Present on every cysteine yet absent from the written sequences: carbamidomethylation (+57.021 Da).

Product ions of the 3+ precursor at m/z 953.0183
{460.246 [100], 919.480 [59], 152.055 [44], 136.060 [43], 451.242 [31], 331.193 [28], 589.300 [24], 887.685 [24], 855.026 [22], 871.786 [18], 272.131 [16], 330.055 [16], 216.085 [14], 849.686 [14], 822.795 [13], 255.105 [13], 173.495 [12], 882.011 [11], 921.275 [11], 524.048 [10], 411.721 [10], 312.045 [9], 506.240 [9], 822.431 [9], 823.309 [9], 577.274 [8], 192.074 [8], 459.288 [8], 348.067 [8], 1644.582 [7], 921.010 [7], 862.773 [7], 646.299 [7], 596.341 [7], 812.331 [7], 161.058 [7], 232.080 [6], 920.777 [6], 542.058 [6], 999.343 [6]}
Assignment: no confident match
Neutral mass: 2856.033 Da

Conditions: Species of origin: Homo sapiens. Instrument: Orbitrap Fusion.